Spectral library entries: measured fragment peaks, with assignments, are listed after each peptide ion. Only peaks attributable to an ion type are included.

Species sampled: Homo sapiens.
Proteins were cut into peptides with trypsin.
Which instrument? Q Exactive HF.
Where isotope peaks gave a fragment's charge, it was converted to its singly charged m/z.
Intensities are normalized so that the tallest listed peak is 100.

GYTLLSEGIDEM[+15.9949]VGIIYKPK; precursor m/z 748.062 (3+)
147.113 21 y1
193.097 100 a2
221.091 49 b2
226.155 27 y2-H2O
244.165 77 y2
274.103 25 internal-SEG
284.197 14 internal-GII
304.127 88 b3-H2O
322.139 76 b3
372.260 28 y3
387.189 13 internal-LSEG
389.217 30 internal-YKP
417.213 20 b4-H2O
535.322 24 y4
648.402 28 y5
739.903 14 y13^2
818.507 64 y7
1308.688 15 y11
Conf.: 99%

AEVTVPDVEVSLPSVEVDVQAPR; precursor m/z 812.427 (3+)
157.096 2 internal-PS-CO
167.081 4 internal-PS-H2O
169.098 2 internal-AP
173.093 9 a2
173.128 3 internal-VT-CO
175.119 3 y1
183.112 5 internal-VT-H2O
185.092 7 internal-PS
187.107 3 internal-VS
201.087 23 b2
201.123 6 internal-VT
211.108 2 internal-EV-H2O
213.086 8 internal-PD
229.118 4 internal-EV
266.150 4 internal-PSV-H2O
272.171 7 y2
284.160 6 internal-PSV
300.156 8 b3
312.155 15 internal-VPD
314.169 3 internal-VDV
343.205 8 y3
383.191 34 b4-H2O
401.203 11 b4
411.225 3 internal-VPDV
413.203 7 internal-TVPD
441.198 25 internal-PDVE
471.264 4 y4
482.261 14 b5-H2O
500.270 4 b5
512.270 5 internal-PSVEV
540.265 13 internal-PDVEV
570.336 22 y5
627.297 11 internal-PDVEVS
668.335 3 y6-NH3
685.362 12 y6
784.435 10 y7
913.473 20 y8
922.470 2 b9-H2O
1012.559 7 y9
1099.593 8 y10
1178.608 5 y11-H2O
1196.627 100 y11
1309.714 4 y12
1396.760 9 y13
Conf.: 99%

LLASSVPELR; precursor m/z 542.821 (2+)
157.133 10 internal-LA-CO
158.092 10 y1-NH3
175.119 33 y1
185.128 9 internal-LA
197.129 10 internal-VP
199.180 59 a2
227.176 27 b2
288.203 13 y2
497.270 12 y4-NH3
514.297 24 y4
613.364 10 y5
700.394 13 y6
787.424 35 y7
858.467 100 y8
Conf.: 99%

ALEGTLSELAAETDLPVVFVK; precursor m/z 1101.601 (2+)
147.113 22 y1
157.133 25 a2
159.077 18 internal-GT
169.134 26 internal-PV-CO
185.128 25 b2
187.070 11 internal-EG
197.129 38 internal-PV
201.087 20 internal-AE
217.081 20 internal-SE
231.098 13 internal-ET
346.215 13 internal-VVF
393.249 41 y3
454.226 32 b5-H2O
492.317 27 y4
567.311 21 b6-H2O
654.337 12 b7-H2O
688.437 100 y6
783.381 20 b8-H2O
801.526 26 y7
1017.594 16 y9
1146.632 16 y10
1217.665 28 y11
1288.696 49 y12
1617.871 15 y15
Conf.: 99%